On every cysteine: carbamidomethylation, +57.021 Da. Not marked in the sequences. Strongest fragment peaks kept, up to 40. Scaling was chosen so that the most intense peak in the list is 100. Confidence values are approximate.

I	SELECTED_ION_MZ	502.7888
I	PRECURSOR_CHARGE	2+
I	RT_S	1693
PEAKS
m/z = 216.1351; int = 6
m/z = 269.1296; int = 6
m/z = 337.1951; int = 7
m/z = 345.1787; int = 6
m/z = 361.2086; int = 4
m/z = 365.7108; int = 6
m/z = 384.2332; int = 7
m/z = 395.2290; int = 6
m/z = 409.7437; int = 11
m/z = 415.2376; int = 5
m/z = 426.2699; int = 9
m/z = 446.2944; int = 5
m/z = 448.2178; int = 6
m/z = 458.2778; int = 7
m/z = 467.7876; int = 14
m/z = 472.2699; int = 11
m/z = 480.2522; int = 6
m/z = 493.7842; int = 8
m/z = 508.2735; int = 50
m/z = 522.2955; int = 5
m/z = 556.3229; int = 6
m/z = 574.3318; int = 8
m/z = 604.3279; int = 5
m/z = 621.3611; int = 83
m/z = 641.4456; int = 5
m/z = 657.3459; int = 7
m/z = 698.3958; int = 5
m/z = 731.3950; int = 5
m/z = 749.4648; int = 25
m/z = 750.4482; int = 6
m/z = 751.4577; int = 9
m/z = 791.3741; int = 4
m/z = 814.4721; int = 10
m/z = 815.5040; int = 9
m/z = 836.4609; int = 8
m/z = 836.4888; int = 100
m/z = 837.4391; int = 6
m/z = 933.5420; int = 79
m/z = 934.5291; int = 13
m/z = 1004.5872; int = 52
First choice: APSKIFWR
ID confidence: favoured
Close rivals: none
Observed mass: 1003.563 Da
Annotation: 216.1351 [int(SK)]; 409.7437 [y6-H2O++]; 426.2699 [int(PSKI)]; 493.7842 [precursor-H2O++]; 508.2735 [y3]; 604.3279 [y4-NH3]; 621.3611 [y4]; 836.4888 [y6]; 933.5420 [y7]

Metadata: The biological material was derived from Arabidopsis thaliana. Sample details: material: seedlings; time: 10 days; extract: anti-GFP immunoprecipitation. Enzyme used for proteolysis: trypsin. How were the spectra acquired? On timsTOF Pro, using CID.